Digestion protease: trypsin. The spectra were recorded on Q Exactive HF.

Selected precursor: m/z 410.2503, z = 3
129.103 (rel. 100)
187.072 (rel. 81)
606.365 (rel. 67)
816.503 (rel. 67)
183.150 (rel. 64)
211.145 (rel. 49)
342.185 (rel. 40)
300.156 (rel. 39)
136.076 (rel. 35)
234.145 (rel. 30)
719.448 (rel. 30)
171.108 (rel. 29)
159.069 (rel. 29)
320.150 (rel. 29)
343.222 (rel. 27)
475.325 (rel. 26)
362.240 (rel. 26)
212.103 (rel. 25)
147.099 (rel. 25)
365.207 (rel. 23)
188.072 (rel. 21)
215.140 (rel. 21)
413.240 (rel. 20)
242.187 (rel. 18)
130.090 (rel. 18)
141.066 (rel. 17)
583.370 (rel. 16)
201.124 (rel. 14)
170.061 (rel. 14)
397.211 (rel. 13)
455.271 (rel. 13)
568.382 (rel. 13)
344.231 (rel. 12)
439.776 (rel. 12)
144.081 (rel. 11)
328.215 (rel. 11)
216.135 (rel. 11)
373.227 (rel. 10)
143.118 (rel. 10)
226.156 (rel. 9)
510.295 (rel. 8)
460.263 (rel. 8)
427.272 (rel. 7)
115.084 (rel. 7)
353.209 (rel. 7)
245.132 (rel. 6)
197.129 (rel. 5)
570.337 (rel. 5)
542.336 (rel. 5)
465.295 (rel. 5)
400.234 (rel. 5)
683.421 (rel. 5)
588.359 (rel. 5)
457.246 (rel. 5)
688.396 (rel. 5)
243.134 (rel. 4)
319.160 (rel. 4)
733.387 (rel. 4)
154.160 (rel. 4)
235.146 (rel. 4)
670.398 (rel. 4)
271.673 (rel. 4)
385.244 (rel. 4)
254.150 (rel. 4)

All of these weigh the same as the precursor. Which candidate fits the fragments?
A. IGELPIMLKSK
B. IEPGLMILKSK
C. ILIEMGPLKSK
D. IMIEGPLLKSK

Answer: A
Matched b and y fragment ions: 10 for A, 7 for B, 3 for C and 4 for D.

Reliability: 99%
Labelled peaks:
234.145  y2
362.240  y3
475.325  y4
606.365  y5
719.448  y6
816.503  y7
465.295  y8²⁺
300.156  b3
413.240  b4
510.295  b5
129.103  y1-H2O
216.135  y2-H2O
344.231  y3-H2O
588.359  y5-H2O
143.118  a2
385.244  a4
342.185  int PIM
373.227  int MLK
397.211  int GELP
455.271  int LPIM
460.263  int MLKS
670.398  int PIMLKS